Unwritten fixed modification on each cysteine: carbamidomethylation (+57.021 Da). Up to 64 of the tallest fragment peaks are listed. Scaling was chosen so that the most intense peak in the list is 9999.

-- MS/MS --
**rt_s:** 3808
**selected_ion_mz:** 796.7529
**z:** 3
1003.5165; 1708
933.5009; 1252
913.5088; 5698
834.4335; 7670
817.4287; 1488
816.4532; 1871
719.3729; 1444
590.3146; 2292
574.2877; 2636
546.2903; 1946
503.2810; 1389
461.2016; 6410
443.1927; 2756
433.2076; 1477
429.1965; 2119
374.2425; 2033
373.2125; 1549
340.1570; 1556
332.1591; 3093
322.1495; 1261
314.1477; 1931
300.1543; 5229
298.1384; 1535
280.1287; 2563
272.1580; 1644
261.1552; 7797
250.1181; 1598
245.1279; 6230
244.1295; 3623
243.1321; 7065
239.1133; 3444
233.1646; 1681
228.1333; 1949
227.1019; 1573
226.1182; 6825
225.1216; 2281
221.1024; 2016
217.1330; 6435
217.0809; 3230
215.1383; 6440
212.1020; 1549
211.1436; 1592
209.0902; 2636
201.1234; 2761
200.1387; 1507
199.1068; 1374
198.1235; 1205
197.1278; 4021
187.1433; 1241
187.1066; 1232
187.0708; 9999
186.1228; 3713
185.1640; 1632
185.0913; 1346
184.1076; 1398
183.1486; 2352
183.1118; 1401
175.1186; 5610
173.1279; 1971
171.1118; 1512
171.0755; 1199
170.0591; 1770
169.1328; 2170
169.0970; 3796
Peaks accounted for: none made
Leading candidate: unknown

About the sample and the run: Proteins were subjected to digestion with trypsin. Fragmentation: HCD.